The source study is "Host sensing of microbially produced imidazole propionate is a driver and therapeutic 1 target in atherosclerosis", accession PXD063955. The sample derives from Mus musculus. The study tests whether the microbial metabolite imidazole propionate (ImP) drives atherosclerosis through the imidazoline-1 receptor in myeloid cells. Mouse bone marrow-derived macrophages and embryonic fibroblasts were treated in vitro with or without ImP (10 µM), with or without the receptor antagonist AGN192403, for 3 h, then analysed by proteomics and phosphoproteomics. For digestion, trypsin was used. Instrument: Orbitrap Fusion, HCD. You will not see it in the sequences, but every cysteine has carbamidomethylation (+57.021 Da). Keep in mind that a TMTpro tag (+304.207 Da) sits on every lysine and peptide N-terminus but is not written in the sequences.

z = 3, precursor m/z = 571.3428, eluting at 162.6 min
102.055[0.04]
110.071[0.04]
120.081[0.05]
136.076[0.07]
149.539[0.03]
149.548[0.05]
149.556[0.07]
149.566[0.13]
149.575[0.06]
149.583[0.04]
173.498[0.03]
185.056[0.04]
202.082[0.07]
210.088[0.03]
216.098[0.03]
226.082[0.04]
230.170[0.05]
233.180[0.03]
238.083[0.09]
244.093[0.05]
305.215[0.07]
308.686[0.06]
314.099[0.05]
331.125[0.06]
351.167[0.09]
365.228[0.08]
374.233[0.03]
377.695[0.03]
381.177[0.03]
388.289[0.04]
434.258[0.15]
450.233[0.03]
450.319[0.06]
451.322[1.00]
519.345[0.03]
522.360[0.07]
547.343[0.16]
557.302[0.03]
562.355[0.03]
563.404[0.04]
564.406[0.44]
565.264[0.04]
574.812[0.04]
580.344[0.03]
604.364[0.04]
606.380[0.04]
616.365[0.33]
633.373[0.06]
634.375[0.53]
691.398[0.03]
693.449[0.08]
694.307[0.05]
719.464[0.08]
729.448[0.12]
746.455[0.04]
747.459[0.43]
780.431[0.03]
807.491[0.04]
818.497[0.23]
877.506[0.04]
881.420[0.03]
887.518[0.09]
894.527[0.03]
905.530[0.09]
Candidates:
#1 ELSLASNELK	0.99
Calculated mass: 1711.0013 Da
Mass error: +3.1 ppm
Bond coverage: 9 of 9
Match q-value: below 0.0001
Protein: Ribonuclease inhibitor (Rnh1, Q91VI7)
Order not shown by the fragments: none
Annotation:
mz,ion
102.055,imm. E
202.082,internal SN
216.098,internal NE-CO
226.082,internal NE-H2O
244.093,internal NE
305.215,whole tag
331.125,internal SNE
434.258,b(1)
451.322,y(1)
519.345,a(2)
547.343,b(2)
564.406,y(2)
606.380,a(3)
616.365,b(3)-H2O
634.375,b(3)
693.449,y(3)
719.464,a(4)
729.448,b(4)-H2O
747.459,b(4)
807.491,y(4)
818.497,b(5)
877.506,y(5)-NH3
887.518,b(6)-H2O
894.527,y(5)
905.530,b(6)